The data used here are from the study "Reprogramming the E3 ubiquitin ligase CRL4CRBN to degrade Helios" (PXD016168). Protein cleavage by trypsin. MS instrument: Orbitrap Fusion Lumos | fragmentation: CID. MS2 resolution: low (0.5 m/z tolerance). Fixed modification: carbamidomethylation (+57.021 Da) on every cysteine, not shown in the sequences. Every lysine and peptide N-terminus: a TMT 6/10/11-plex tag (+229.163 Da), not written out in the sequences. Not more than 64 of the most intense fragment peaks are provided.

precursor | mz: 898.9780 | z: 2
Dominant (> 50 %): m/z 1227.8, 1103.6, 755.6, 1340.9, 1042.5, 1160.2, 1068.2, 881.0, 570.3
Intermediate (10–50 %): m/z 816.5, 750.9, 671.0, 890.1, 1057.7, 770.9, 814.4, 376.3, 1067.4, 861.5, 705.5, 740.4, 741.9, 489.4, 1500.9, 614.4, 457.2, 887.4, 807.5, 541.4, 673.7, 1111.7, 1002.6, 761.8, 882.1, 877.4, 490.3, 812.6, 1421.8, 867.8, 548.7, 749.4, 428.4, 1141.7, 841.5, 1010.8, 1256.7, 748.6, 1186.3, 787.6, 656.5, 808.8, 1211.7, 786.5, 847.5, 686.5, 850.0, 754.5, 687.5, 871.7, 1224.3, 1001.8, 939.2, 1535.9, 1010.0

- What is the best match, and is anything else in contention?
  VVLDVGSGTGILCMF (99%)

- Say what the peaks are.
  m/z 457.2: y3
m/z 570.3: y4
m/z 740.4: y6
m/z 841.5: y7
m/z 1042.5: y10
m/z 1141.7: y11
m/z 1256.7: y12
m/z 428.4: b2
m/z 541.4: b3
m/z 656.5: b4
m/z 755.6: b5
m/z 812.6: b6
m/z 1057.7: b9
m/z 1227.8: b11
m/z 1340.9: b12
m/z 1500.9: b13
m/z 890.1: p-18(2+)